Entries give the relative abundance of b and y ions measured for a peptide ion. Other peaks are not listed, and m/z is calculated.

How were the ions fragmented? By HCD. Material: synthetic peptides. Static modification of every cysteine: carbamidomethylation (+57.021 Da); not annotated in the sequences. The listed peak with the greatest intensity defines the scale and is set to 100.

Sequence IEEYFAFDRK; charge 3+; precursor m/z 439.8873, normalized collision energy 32
147.113 4 y(1)
152.111 4 y(2)(2+)
243.134 31 b(2)
303.214 47 y(2)
318.677 10 y(5)(2+)
372.177 18 b(3)
392.211 24 y(6)(2+)
418.241 31 y(3)
473.743 17 y(7)(2+)
535.240 4 b(4)
538.264 6 y(8)(2+)
565.309 74 y(4)
602.785 6 y(9)(2+)
636.346 100 y(5)
783.415 56 y(6)
946.478 22 y(7)
1075.521 1 y(8)

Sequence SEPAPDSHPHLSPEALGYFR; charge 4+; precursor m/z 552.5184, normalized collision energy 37
175.119 15 y(1)
217.082 34 b(2)
243.129 2 y(3)(2+)
314.135 6 b(3)
322.187 10 y(2)
328.182 3 y(5)(2+)
385.172 4 b(4)
476.748 8 y(8)(2+)
485.251 17 y(3)
542.272 100 y(4)
584.773 9 b(11)(2+)
608.301 1 y(16)(3+)
645.336 2 y(11)(2+)
655.356 25 y(5)
693.862 5 y(12)(2+)
726.393 21 y(6)
805.907 3 y(14)(2+)
855.436 9 y(7)
863.421 1 y(15)(2+)
911.947 10 y(16)(2+)
947.466 2 y(17)(2+)
952.489 20 y(8)
1039.521 17 y(9)
1152.605 7 y(10)
1168.538 6 b(11)
1289.664 3 y(11)
1386.716 13 y(12)

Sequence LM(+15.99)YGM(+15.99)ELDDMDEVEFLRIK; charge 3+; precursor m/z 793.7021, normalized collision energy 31
147.113 20 y(1)
260.197 15 y(2)
261.127 82 b(2)
416.298 26 y(3)
424.190 15 b(3)
452.784 10 y(7)(2+)
529.382 25 y(4)
574.819 8 y(9)(2+)
628.247 7 b(5)
640.339 6 y(10)(2+)
676.450 62 y(5)
697.853 8 y(11)(2+)
755.366 17 y(12)(2+)
757.290 9 b(6)
805.493 100 y(6)
811.908 19 y(13)(2+)
876.430 14 y(14)(2+)
904.561 41 y(7)
949.947 14 y(15)(2+)
978.458 52 y(16)(2+)
1033.604 30 y(8)
1059.990 98 y(17)(2+)
1100.427 7 b(9)
1133.507 8 y(18)(2+)
1148.631 31 y(9)
1279.672 13 y(10)
1394.698 14 y(11)
1509.725 23 y(12)
1622.809 7 y(13)

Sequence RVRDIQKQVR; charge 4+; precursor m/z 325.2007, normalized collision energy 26
175.119 34 y(1)
264.156 100 b(4)(2+)
274.187 63 y(2)
320.698 46 b(5)(2+)
329.703 12 y(5)(2+)
342.205 17 b(8)(3+)
384.727 71 b(6)(2+)
402.246 78 y(3)
448.775 61 b(7)(2+)
530.341 12 y(4)

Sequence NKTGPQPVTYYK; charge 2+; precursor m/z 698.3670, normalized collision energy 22
147.113 15 y(1)
243.145 97 b(2)
310.176 20 y(2)
344.193 52 b(3)
401.214 24 b(4)
462.251 1 b(9)(2+)
473.239 12 y(3)
498.267 2 b(5)
543.783 2 b(10)(2+)
574.287 19 y(4)
577.298 5 y(10)(2+)
625.314 7 b(11)(2+)
626.326 22 b(6)
641.346 28 y(11)(2+)
770.408 31 y(6)
822.447 11 b(8)
898.467 2 y(7)
923.495 7 b(9)
995.520 25 y(8)
1052.541 59 y(9)
1086.558 11 b(10)
1153.589 100 y(10)
1249.621 11 b(11)

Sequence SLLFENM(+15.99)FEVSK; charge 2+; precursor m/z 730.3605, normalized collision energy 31
147.113 7 y(1)
201.123 100 b(2)
234.145 29 y(2)
314.207 39 b(3)
333.213 15 y(3)
435.705 2 y(7)(2+)
461.276 2 b(4)
462.256 12 y(4)
500.226 3 y(8)(2+)
573.760 16 y(9)(2+)
590.318 2 b(5)
609.324 13 y(5)
630.302 7 y(10)(2+)
756.360 12 y(6)
870.403 31 y(7)
999.445 59 y(8)
1146.514 55 y(9)
1259.598 17 y(10)

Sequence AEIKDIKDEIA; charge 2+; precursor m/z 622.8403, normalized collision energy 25
201.087 31 b(2)
203.139 12 y(2)
314.171 11 b(3)
332.182 2 y(3)
442.266 2 b(4)
447.209 2 y(4)
457.253 6 b(8)(2+)
466.258 10 y(8)(2+)
521.774 41 b(9)(2+)
522.800 60 y(9)(2+)
557.293 19 b(5)
575.304 8 y(5)
578.316 100 b(10)(2+)
587.322 10 y(10)(2+)
670.377 29 b(6)
688.388 10 y(6)
798.472 7 b(7)
803.415 22 y(7)
913.499 7 b(8)
931.509 22 y(8)
1042.542 17 b(9)
1044.594 8 y(9)
1155.626 2 b(10)